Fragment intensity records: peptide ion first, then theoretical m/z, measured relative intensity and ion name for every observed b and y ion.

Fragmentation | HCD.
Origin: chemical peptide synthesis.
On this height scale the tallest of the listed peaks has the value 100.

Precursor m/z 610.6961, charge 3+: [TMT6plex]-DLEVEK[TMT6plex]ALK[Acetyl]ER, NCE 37
175.12  100 y1
304.16  7 y2
345.20  54 b1
458.28  24 b2
474.27  6 y3
508.33  26 y6^2
572.85  12 y7^2
586.85  35 b6^2
622.38  83 y8^2
658.39  23 y5
678.91  42 b8^2
686.39  15 b4
686.90  13 y9^2
743.45  46 y10^2
763.96  31 b9^2
815.43  22 b5
828.48  50 b10^2

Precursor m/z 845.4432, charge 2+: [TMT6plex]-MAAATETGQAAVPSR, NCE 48
175.12  64 y1
262.15  5 y2
359.20  52 y3
361.21  100 b1
432.25  80 b2
458.27  11 y4
503.28  63 b3
529.31  8 y5
574.32  50 b4
600.35  8 y6
675.37  26 b5
728.40  2 y7
785.43  6 y8
804.41  26 b6
886.47  7 y9
905.46  7 b7
962.48  8 b8
1015.52  2 y10
1090.54  5 b9
1116.56  3 y11
1161.58  2 b10
1187.60  2 y12
1258.64  2 y13
1329.68  2 y14

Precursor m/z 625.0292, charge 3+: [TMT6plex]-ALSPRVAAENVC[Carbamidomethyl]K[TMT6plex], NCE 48
268.66  1 y2^2
301.21  85 b1
376.28  47 y1
377.74  25 b5^2
414.29  69 b2
427.28  3 b6^2
462.80  4 b7^2
498.31  4 b8^2
501.32  100 b3
536.31  48 y2
562.83  13 b9^2
598.38  3 b4
619.86  12 b10^2
635.37  11 y3
686.88  2 y10^2
749.42  10 y4
754.48  2 b5
878.46  3 y5
949.50  4 y6
995.62  1 b8
1020.53  4 y7
1124.66  3 b9
1238.71  4 b10

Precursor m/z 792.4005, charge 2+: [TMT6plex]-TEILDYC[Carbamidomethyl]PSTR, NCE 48
175.12  38 y1
276.17  9 y2
331.22  31 b1
392.18  3 y6^2
460.26  100 b2
573.34  39 b3
620.28  6 y5
686.43  11 b4
783.35  34 y6
801.46  63 b5
898.37  4 y7
964.52  3 b6
1011.46  3 y8
1124.55  2 b7

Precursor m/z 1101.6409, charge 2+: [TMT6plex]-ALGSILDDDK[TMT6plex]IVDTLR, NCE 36
175.12  44 y1
288.20  9 y2
301.21  63 b1
389.25  100 y3
414.29  42 b2
471.31  16 b3
504.28  9 y4
558.34  38 b4
594.86  10 y8^2
652.37  24 y9^2
671.43  28 b5
716.43  12 y6
800.47  11 b11^2
850.01  14 b12^2
899.54  38 b7
907.52  26 b13^2
951.54  9 y15^2
958.04  15 b14^2
1014.57  47 b8
1073.69  58 y7
1129.59  35 b9
1188.71  48 y8
1303.74  40 y9
1418.77  16 y10
1531.85  20 y11
1814.03  13 b13

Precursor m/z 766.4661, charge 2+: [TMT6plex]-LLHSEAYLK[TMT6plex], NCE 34
343.25  100 b1
376.28  74 y1
456.34  74 b2
489.36  29 y2
538.80  14 y7^2
593.40  36 b3
595.34  13 y8^2
652.42  31 y3
680.43  17 b4
723.46  28 y4
809.47  23 b5
852.50  19 y5
880.51  13 b6
939.53  63 y6
1043.57  17 b7
1076.59  59 y7
1156.66  16 b8
1189.68  36 y8